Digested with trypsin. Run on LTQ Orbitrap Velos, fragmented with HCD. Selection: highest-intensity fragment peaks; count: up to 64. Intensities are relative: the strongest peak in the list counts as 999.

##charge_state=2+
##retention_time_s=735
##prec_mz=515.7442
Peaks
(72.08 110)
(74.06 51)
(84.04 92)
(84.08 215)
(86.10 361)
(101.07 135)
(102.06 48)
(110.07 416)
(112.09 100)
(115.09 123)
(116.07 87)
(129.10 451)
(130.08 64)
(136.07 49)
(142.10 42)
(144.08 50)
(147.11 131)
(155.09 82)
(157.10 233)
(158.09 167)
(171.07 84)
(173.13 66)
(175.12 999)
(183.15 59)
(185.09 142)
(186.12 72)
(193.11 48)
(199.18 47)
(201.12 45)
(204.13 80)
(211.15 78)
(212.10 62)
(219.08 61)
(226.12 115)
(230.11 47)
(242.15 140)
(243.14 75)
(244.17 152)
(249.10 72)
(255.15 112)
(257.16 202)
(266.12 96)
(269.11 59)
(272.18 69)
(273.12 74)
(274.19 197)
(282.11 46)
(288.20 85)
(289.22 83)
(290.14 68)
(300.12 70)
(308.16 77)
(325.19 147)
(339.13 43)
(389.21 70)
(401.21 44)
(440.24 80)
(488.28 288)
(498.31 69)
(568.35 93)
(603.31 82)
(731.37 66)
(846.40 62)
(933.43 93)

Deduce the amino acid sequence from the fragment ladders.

A neutral mass of 1029.474 Da follows from the precursor at m/z 515.7442 with charge 2+.

y ladder as read from the C-terminus, with water plus a proton (19.018) as the base:
y1 175.12: +156.10 = R
y2 290.14: +115.02 = D
y3 389.21: +99.07 = V
y4 488.28: +99.07 = V
y5 603.31: +115.03 = D
y6 731.37: +128.06 = Q
y7 846.40: +115.03 = D
y8 933.43: +87.03 = S
From the final y ion to the whole peptide (MH+): 97.05 = P

b series from the N-terminal end, starting value H+ (1.007):
b2 185.09: +184.08 = maybe P + S; order not shown
b3 300.12: +115.03 = D

Matched to PSDQDVVDR, 1029.473 Da calc.

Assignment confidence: confident
Marked peaks: 175.12 y1+, 290.14 y2+, 389.21 y3+, 488.28 y4+, 603.31 y5+, 731.37 y6+, 846.40 y7+, 933.43 y8+, 185.09 b2+, 300.12 b3+, 158.09 y1-NH3+, 273.12 y2-NH3+, 282.11 b3-H2O+, 157.10 a2+, 72.08 immonium V, 84.04 immonium Q-NH3, 101.07 immonium Q, 112.09 immonium R-NH3